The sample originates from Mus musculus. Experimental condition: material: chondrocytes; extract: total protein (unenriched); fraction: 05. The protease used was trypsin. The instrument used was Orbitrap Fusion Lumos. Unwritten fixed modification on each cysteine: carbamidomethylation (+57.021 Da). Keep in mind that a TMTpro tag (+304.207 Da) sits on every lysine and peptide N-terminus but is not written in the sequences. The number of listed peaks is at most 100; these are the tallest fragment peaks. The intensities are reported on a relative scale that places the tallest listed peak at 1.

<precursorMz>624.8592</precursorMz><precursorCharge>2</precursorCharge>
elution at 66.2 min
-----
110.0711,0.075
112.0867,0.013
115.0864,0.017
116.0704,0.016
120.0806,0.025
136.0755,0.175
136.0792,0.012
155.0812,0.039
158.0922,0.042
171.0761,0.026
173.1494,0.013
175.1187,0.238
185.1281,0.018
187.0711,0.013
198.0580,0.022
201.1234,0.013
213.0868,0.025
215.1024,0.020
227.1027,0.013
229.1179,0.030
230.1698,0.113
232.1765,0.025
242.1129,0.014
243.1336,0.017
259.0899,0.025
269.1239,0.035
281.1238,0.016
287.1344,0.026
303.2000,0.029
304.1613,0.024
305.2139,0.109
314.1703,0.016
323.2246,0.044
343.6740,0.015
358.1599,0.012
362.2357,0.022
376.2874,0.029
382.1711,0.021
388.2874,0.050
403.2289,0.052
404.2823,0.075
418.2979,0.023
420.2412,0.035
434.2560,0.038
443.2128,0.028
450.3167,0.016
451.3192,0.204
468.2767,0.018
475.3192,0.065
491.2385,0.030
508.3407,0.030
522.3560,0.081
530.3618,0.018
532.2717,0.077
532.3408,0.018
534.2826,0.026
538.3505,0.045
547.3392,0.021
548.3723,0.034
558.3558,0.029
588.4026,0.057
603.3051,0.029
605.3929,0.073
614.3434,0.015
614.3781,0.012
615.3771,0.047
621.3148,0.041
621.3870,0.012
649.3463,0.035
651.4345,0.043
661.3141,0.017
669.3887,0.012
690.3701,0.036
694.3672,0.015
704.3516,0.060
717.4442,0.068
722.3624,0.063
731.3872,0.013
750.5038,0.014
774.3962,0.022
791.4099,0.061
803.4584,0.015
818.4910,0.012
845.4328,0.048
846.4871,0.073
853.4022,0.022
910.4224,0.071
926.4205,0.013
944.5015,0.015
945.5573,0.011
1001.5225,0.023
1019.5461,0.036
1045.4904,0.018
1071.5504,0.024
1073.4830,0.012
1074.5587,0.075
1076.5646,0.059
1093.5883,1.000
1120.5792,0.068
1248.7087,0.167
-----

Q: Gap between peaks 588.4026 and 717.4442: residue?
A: Spacing 129.0416 -> glutamate (E), residue mass 129.0426.

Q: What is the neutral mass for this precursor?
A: The calculation (m/z − 1.00728) × 2 returns 1247.704 Da.

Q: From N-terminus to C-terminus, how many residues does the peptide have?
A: The peptide is 8 residues long.

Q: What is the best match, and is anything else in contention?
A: VALEEVER (99%)

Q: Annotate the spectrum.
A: imm R-NH3 = 112.09, y1-NH3 = 158.09, y1 = 175.12, y2-NH3 = 287.13, y2 = 304.16, whole tag = 305.21, a1 = 376.29, y3 = 403.23, b1 = 404.28, b2 = 475.32, y4 = 532.27, b3 = 588.40, y5 = 661.31, b4 = 717.44, y6 = 774.40, a5 = 818.49, y7 = 845.43, b5 = 846.49, b6 = 945.56, precursor = 1248.71
Probably mixed in: DNSTMGYMM(ox)AK (3+), giving y1 = 451.32, y2 = 522.36, b2 = 534.28, b3 = 621.31, y3 = 669.39, b4 = 722.36, b5 = 853.40, b6 = 910.42, b7 = 1073.48